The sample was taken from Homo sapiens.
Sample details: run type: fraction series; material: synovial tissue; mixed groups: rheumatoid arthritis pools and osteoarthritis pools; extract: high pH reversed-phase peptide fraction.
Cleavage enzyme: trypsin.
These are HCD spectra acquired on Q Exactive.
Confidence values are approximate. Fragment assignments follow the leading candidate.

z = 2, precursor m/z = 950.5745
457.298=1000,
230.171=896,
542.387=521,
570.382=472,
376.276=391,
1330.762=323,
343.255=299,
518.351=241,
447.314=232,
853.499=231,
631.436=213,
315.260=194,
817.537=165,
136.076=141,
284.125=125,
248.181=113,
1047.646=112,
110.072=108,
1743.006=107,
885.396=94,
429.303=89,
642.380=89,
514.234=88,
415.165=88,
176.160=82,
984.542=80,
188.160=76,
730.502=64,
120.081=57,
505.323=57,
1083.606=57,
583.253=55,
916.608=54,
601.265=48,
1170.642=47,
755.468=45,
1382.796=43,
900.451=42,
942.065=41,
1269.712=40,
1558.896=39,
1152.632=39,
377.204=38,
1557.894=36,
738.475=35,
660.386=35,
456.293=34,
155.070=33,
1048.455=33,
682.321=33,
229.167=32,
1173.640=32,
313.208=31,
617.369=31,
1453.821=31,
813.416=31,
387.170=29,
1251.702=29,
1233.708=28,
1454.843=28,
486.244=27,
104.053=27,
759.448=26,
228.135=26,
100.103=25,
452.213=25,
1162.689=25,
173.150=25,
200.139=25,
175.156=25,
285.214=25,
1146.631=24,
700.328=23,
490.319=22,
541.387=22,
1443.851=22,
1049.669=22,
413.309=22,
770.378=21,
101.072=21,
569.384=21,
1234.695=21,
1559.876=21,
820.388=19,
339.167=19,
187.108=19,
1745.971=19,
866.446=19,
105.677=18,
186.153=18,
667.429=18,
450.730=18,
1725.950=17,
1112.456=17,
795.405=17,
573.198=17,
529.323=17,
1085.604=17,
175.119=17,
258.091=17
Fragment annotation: 104.053 (Imm-M), 187.108 (int VS), 200.139 (int NI-CO), 228.135 (int NI), 230.171 (whole tag), 284.125 (int PAD), 315.260 (a1), 343.255 (b1), 376.276 (y1), 415.165 (int PADM), 429.303 (a2), 447.314 (y2), 457.298 (b2), 514.234 (int PADMV), 518.351 (y3), 542.387 (a3), 570.382 (b3), 601.265 (int PADMVS), 631.436 (y4), 667.429 (b4), 730.502 (y5), 738.475 (b5), 817.537 (y6), 853.499 (b6), 916.608 (y7), 942.065 (precursor-NH3 2+), 984.542 (b7), 1047.646 (y8), 1083.606 (b8), 1152.632 (b9-H2O), 1170.642 (b9), 1233.708 (y10), 1251.702 (b10-H2O), 1269.712 (b10), 1330.762 (y11), 1382.796 (b11), 1443.851 (y12), 1453.821 (b12), 1557.894 (y13), 1558.896 (y13 isotope)
Leading candidate: (+229.16)-INIPADMVSVLAAK(+229.16), 0.99
Modified residues: a TMT 6/10/11-plex tag on the N-terminus and a TMT 6/10/11-plex tag on K14 | Monoisotopic mass: 1899.1269 Da | Error: +4.0 ppm | Cleavages seen: 13 of 13 | Precursor neutral mass: 1899.134 Da | Order not fixed by the main ion series: none